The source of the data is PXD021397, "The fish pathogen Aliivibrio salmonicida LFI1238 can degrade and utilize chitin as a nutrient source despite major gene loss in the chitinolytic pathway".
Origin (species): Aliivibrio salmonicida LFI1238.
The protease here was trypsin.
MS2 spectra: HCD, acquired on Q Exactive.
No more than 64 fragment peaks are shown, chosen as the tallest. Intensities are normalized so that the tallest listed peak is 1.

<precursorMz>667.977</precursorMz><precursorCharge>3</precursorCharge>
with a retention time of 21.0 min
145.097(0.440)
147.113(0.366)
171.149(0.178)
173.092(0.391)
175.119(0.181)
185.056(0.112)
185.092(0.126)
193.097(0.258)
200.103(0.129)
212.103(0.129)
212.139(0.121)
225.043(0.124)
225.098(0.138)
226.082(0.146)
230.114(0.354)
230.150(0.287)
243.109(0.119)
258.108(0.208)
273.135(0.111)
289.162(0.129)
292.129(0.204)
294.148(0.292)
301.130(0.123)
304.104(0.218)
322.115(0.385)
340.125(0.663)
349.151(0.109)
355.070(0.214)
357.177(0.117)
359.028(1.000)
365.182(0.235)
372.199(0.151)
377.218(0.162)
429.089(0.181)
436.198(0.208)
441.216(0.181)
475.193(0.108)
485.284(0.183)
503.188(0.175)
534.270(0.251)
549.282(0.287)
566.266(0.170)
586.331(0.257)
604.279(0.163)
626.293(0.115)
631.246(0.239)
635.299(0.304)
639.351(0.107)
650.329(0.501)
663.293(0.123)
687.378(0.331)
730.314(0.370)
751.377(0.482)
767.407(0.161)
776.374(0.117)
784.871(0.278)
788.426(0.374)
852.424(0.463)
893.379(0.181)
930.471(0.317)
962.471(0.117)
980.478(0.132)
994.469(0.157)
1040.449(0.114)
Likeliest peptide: TAGYQEVDSAQTTTLM(ox)NR
P(correct): 99%
Explained intensity: 37%
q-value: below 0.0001
Protein match: Membrane protein (VSAL_I2803, B6EN69)
Protein's organism: Aliivibrio salmonicida
Measured neutral mass: 2000.909 Da
Fragment annotation: 145.097 -> a2, 173.092 -> b2, 175.119 -> y1, 212.103 -> b3-H2O, 230.114 -> b3, 289.162 -> y2, 292.129 -> internal AGY, 349.151 -> internal GYQ, 357.177 -> internal QEV, 372.199 -> y3-CH4SO, 436.198 -> y3, 485.284 -> y4-CH4SO, 549.282 -> y4, 586.331 -> y5-CH4SO, 650.329 -> y5, 687.378 -> y6-CH4SO, 751.377 -> y6, 788.426 -> y7-CH4SO, 852.424 -> y7, 962.471 -> y8-H2O, 980.478 -> y8
Likely co-fragmented peptide: DSHYQVYFM(ox)K, charge 2, m/z 667.30; its peaks: 147.113 -> y1, 294.148 -> y2, 340.125 -> b3, 441.216 -> y3, 503.188 -> b4, 604.279 -> y4, 631.246 -> b5, 730.314 -> b6, 893.379 -> b7, 994.469 -> y7, 1040.449 -> b8